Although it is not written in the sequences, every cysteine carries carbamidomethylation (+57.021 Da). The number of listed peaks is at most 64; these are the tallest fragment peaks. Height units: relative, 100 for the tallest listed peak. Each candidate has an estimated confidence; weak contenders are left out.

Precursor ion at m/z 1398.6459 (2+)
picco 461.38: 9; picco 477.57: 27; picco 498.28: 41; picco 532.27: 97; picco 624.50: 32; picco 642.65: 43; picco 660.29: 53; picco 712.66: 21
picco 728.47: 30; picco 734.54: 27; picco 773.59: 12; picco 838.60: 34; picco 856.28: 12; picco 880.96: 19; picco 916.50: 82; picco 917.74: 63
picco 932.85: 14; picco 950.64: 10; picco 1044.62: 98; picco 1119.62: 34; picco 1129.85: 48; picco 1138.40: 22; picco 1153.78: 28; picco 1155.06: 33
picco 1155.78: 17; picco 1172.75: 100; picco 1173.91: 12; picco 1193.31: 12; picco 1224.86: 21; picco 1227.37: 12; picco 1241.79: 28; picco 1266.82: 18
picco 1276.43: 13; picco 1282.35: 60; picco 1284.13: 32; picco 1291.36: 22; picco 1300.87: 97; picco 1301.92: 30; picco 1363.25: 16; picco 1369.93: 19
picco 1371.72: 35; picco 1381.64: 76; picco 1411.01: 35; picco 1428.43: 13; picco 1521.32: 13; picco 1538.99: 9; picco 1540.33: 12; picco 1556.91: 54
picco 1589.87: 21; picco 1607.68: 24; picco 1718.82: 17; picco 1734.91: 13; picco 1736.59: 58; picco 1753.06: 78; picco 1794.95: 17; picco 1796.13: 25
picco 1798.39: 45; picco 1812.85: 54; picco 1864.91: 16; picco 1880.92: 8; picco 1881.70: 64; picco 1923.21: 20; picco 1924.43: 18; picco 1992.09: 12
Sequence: SQQQQQQQQQQQQQQQQQP[Oxidation]M[Oxidation]PR
Confidence in the match: long shot
Other possibilities: SQQQQQQQQQQQQQQQQQPM[Oxidation]P[Oxidation]R, long shot; SQQQQQQQQQQQQQQQQQP[Oxidation]MP[Oxidation]R, long shot
The fragments leave the site open.
What each peak is (best match):
picco 461.38: 9 = n/a; picco 477.57: 27 = n/a; picco 498.28: 41 = n/a; picco 532.27: 97 = y4; picco 624.50: 32 = n/a; picco 642.65: 43 = n/a; picco 660.29: 53 = y5; picco 712.66: 21 = n/a
picco 728.47: 30 = b6; picco 734.54: 27 = n/a; picco 773.59: 12 = n/a; picco 838.60: 34 = b7-H2O; picco 856.28: 12 = b7; picco 880.96: 19 = n/a; picco 916.50: 82 = y7; picco 917.74: 63 = n/a
picco 932.85: 14 = n/a; picco 950.64: 10 = n/a; picco 1044.62: 98 = y8; picco 1119.62: 34 = n/a; picco 1129.85: 48 = n/a; picco 1138.40: 22 = n/a; picco 1153.78: 28 = n/a; picco 1155.06: 33 = n/a
picco 1155.78: 17 = y9-NH3; picco 1172.75: 100 = y9; picco 1173.91: 12 = y9+i; picco 1193.31: 12 = n/a; picco 1224.86: 21 = n/a; picco 1227.37: 12 = y19²⁺; picco 1241.79: 28 = n/a; picco 1266.82: 18 = n/a
picco 1276.43: 13 = n/a; picco 1282.35: 60 = n/a; picco 1284.13: 32 = n/a; picco 1291.36: 22 = y20²⁺; picco 1300.87: 97 = y10; picco 1301.92: 30 = y10+i; picco 1363.25: 16 = n/a; picco 1369.93: 19 = n/a
picco 1371.72: 35 = n/a; picco 1381.64: 76 = n/a; picco 1411.01: 35 = n/a; picco 1428.43: 13 = n/a; picco 1521.32: 13 = n/a; picco 1538.99: 9 = n/a; picco 1540.33: 12 = n/a; picco 1556.91: 54 = y12
picco 1589.87: 21 = n/a; picco 1607.68: 24 = n/a; picco 1718.82: 17 = n/a; picco 1734.91: 13 = b14-H2O; picco 1736.59: 58 = n/a; picco 1753.06: 78 = b14; picco 1794.95: 17 = y14-H2O; picco 1796.13: 25 = n/a
picco 1798.39: 45 = n/a; picco 1812.85: 54 = y14; picco 1864.91: 16 = n/a; picco 1880.92: 8 = b15; picco 1881.70: 64 = n/a; picco 1923.21: 20 = n/a; picco 1924.43: 18 = n/a; picco 1992.09: 12 = b16-NH3

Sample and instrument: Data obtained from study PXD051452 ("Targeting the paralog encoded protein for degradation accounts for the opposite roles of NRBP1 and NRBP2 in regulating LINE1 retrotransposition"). Biological source: Homo sapiens. Proteins were proteolysed with trypsin. Fragments were measured at unit resolution, so match them within 0.5 m/z.